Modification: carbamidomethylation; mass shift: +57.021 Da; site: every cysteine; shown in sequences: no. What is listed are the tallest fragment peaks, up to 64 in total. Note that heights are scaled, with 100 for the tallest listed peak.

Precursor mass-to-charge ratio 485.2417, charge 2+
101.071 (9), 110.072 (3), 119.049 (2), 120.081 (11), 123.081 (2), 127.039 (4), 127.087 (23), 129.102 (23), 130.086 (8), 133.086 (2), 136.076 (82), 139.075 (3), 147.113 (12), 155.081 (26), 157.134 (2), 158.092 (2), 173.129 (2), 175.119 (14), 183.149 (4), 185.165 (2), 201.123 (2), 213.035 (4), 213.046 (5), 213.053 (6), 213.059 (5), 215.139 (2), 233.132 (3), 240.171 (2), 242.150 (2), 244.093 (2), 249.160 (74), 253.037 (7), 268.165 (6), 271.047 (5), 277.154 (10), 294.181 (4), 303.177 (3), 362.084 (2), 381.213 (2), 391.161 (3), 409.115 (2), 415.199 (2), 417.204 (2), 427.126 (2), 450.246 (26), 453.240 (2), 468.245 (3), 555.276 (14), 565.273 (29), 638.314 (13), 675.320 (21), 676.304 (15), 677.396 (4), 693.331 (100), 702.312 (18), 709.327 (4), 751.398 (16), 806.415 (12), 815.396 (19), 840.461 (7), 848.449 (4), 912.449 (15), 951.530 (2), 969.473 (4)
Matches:
* GPLM(ox)SSSFK (prob. 90%)
Molecular formula: C42H68N10O14S
Monoisotopic mass: 968.4637 Da
Precursor mass error: +5.3 ppm
Matched intensity: 33%
Bonds covered: 8 of 8
Precursor neutral mass: 968.469 Da
Stretches of unproven order: none
Peak labels:
155.081  b2
129.102  y1-H2O
127.087  a2
815.396  y7
702.312  y6
751.398  y7-CH4SO
912.449  y8
555.276  y5
638.314  y6-CH4SO
147.113  y1
120.081  imm F
277.154  y2-NH3
130.086  y1-NH3
268.165  b3
969.473  parent
848.449  y8-CH4SO
294.181  y2
468.245  y4
381.213  y3
240.171  a3
453.240  parent-CH4SO++
415.199  b4

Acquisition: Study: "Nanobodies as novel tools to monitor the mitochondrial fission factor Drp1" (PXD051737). Sample source (organism): Homo sapiens. Conditions of this sample: strain: U2OS; material: cell lysate pull-down (bound fraction); extract: nanotrap immunoprecipitation. Proteins were digested with trypsin. Measured on Q Exactive HF. Fragment m/z values are singly charged equivalents where a charge could be assigned, and as recorded otherwise.